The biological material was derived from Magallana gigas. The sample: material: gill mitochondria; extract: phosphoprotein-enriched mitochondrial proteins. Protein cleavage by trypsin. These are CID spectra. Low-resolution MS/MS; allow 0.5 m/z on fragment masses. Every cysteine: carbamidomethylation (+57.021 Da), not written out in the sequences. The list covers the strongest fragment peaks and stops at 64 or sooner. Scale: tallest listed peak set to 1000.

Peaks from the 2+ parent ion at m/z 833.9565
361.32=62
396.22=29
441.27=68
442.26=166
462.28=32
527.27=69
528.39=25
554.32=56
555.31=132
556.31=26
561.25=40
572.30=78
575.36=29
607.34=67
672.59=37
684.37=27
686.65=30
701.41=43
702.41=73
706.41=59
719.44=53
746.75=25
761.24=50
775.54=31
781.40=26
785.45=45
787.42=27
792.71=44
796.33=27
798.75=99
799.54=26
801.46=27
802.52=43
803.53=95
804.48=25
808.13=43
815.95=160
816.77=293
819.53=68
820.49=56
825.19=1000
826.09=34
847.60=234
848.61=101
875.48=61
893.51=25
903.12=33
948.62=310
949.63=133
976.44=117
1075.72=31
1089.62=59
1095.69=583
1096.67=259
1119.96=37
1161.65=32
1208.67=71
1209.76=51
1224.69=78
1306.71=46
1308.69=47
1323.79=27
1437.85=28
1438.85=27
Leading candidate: QTNDIFTPYLITIK (99%)
Elemental formula: C78H123N17O23 | Calculated mass: 1665.8978 Da | Explained intensity: 63% | Bonds covered: 7 of 13 | Order taken from the database: Q1-T2, P8-I11, T12-K14
Peak identities:
* 361.32 = y3
* 441.27 = b4-H2O
* 442.26 = b4-NH3
* 554.32 = b5-H2O
* 555.31 = b5-NH3
* 556.31 = b5-NH3 isotope
* 572.30 = b5
* 701.41 = b6-H2O
* 702.41 = b6-NH3
* 803.53 = b7-NH3
* 804.48 = b7-NH3 isotope
* 825.19 = precursor-H2O 2+
* 847.60 = y7
* 848.61 = y7 isotope
* 948.62 = y8
* 949.63 = y8 isotope
* 1095.69 = y9
* 1096.67 = y9 isotope
* 1208.67 = y10
* 1209.76 = y10 isotope
* 1306.71 = b11
* 1323.79 = y11
* 1437.85 = y12
* 1438.85 = y12 isotope